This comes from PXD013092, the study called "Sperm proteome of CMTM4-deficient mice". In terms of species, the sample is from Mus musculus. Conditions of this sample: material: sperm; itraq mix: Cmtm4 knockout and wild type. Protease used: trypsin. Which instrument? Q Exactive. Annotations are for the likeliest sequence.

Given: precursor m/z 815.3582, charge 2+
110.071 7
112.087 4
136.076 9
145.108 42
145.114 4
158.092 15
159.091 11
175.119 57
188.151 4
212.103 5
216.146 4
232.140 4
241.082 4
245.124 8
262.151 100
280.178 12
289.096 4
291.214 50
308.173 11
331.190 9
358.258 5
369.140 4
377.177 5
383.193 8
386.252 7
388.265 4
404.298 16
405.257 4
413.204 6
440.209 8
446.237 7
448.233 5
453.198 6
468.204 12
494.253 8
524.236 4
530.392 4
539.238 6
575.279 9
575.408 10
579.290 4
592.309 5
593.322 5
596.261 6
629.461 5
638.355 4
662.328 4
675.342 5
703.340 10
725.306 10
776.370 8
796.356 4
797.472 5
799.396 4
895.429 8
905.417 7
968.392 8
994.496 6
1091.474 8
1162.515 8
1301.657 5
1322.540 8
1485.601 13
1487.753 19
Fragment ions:
ion	m/z
y2	262.151
y1	175.119
whole tag	145.108
y1-NH3	158.092
b2	468.204
a1	280.178
b1	308.173
imm W	159.091
b5	725.306
imm Y	136.076
a2	440.209
y10	1162.515
y2-NH3	245.124
y6	776.370
b7	968.392
y9	1091.474
y11	1322.540
y7	905.417
b3	539.238
b4	596.261
y3	377.177
imm R-NH3	112.087
internal-C[Carbamidomethyl]AG	289.096
y5	662.328
Proposed sequence: [iTRAQ4plex]-YC[Carbamidomethyl]AGEENWVDSR (99%)
Mods: an iTRAQ 4-plex tag on the N-terminus and carbamidomethylation on C2; Formula: C66[13C]3H100N19[15N]O24S; Calculated monoisotopic mass: 1628.7011 Da; Explained intensity: 55%; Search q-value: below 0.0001; Precursor neutral mass: 1628.702 Da; Residues the ladder does not order: W8-V9